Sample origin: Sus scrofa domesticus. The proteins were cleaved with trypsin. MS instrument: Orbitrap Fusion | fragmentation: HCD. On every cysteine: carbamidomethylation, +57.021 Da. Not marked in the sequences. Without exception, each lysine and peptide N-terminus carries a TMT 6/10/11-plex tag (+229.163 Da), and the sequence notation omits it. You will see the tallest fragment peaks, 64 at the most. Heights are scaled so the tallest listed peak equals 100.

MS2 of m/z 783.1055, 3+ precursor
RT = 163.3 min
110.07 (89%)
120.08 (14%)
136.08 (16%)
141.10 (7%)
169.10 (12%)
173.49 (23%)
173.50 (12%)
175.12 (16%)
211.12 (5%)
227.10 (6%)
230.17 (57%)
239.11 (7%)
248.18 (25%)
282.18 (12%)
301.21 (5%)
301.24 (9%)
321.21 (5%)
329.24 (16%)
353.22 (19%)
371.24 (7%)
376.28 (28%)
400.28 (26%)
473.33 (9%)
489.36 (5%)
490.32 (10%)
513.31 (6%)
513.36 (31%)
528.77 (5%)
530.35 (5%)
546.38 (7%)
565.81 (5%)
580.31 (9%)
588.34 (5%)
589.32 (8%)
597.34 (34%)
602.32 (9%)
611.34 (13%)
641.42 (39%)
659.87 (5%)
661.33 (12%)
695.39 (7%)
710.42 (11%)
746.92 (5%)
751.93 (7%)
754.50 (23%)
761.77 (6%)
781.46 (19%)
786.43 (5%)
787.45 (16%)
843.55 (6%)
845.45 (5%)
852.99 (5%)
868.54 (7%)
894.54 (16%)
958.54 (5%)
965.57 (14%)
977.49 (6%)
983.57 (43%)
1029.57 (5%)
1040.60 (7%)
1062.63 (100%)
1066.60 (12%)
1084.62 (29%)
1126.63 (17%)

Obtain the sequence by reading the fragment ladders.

A neutral mass of 2346.295 Da follows from the precursor at m/z 783.1055 with charge 3+.

y series from the C-terminal end, starting value H2O + H+ (19.018):
y1 175.12: +156.10 = R
y 661.33: +486.21 = an unread stretch
y 845.45: +184.12 = a gap that fits A + L/I (order open)
y 958.54: +113.09 = L/I
y 1029.57: +71.03 = A
y 1126.63: +97.06 = P
Whole peptide (MH+) minus the last y ion: 1220.67 = an unread stretch

b series, N-terminal end first, starting from the mass of a proton (1.007):
b1 329.24: +328.23 = V with the terminal +229.16
b2 400.28: +71.04 = A
b3 513.36: +113.08 = L/I
b4 641.42: +128.06 = Q
b5 754.50: +113.08 = L/I
b6 868.54: +114.04 = N
b7 983.57: +115.03 = D
b8 1084.62: +101.05 = T

Between the cleavages of b 1084.62 and y 1126.63, by the precursor mass: 137.06 = H

Together the steps give VALQLNDTHPAL[184.12][486.21]R, with each open stretch written as its mass. Leu and Ile weigh the same, so both are written L.

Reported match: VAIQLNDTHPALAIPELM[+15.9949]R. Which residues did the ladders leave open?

Gap 184.12 -> AI (184.121)
Gap 486.21 -> PELM[+15.9949] (486.215)
The whole peptide comes to 2346.293 Da, against 2346.295 measured.

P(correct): 99%
Interpreted peaks:
y1 175.12
y5 661.33
y7 845.45
y8 958.54
y9 1029.57
y10 1126.63
b1 329.24
b2 400.28
b3 513.36
b4 641.42
b5 754.50
b6 868.54
b7 983.57
b8 1084.62
b9 2+ 611.34
b10 2+ 659.87
b11 2+ 695.39
b12 2+ 751.93
b13 2+ 787.45
y3-CH4SO 371.24
y5-CH4SO 597.34
y6-CH4SO 710.42
y7-CH4SO 781.46
y8-CH4SO 894.54
y9-CH4SO 965.57
y10-CH4SO 1062.63
b8-H2O 1066.60
a1 301.24
prec-CH4SO 3+ 761.77
internal-PA-CO 141.10
internal-PA 169.10
internal-TH-CO 211.12
internal-PE 227.10
internal-TH 239.11
internal-PAL 282.18
internal-PALA 353.22
imm. H 110.07
tag ion 230.17